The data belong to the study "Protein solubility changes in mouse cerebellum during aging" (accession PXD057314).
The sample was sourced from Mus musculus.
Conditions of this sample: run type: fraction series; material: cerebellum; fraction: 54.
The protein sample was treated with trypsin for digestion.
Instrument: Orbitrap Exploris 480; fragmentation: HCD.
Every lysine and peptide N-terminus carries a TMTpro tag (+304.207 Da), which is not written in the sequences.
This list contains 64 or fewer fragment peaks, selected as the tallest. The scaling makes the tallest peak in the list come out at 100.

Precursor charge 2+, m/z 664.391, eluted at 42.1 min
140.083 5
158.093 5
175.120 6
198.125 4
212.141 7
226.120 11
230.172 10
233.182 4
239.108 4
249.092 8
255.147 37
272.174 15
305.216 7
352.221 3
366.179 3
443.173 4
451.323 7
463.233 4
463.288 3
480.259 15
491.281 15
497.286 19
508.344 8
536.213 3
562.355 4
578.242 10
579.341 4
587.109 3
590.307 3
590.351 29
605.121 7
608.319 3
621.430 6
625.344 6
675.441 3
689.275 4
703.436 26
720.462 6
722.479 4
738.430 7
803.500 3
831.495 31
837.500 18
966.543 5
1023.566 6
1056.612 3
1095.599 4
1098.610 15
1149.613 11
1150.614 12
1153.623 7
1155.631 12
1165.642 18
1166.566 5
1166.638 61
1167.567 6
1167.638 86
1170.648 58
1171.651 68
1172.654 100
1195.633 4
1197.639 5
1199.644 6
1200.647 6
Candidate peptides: {"GEVLQPQPR": 0.99}
Mods: only the fixed ones; Monoisotopic mass: 1326.7580 Da; Share of listed intensity explained: 29%; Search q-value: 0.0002; Source protein: Catechol O-methyltransferase domain-containing protein 1 (Comtd1, Q8BIG7); Position in protein: 217-225; Protein's organism: Mus musculus; Residues the ladder does not order: P6-Q7
Identified fragments: 158.093 is y1-NH3 | 175.120 is y1 | 255.147 is y2-NH3 | 272.174 is y2 | 305.216 is tag ion | 463.288 is a2 | 480.259 is y4-NH3 | 491.281 is b2 | 497.286 is y4 | 562.355 is a3 | 590.351 is b3 | 608.319 is y5-NH3 | 625.344 is y5 | 675.441 is a4 | 703.436 is b4 | 738.430 is y6 | 803.500 is a5 | 831.495 is b5 | 837.500 is y7 | 966.543 is y8 | 1056.612 is b7